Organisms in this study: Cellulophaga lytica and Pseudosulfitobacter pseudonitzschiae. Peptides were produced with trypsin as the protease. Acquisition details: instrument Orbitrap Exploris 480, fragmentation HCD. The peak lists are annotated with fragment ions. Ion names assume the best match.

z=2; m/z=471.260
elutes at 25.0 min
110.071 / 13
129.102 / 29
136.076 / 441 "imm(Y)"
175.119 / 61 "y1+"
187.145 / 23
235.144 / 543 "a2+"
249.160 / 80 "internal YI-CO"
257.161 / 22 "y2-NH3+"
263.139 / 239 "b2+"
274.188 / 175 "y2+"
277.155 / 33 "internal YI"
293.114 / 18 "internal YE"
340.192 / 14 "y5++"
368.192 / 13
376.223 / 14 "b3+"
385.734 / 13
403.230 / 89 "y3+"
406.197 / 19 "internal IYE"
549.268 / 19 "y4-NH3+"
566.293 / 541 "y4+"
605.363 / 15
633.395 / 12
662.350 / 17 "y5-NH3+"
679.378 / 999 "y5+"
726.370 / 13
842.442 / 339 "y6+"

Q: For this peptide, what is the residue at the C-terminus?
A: Arginine, i.e. R.

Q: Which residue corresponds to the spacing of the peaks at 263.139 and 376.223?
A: The step is 113.084; leucine or isoleucine (L/I) has residue mass 113.084 and matches it.

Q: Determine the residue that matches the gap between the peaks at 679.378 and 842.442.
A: The match is tyrosine (Y): gap 163.064, residue mass 163.063.

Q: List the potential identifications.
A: VYIYEVR
Probability correct: 99%

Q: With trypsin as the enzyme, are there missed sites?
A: The peptide contains none.

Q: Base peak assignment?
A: You are looking at y5+ at m/z 679.378, which corresponds to the last 5 residues (IYEVR), charge 1+.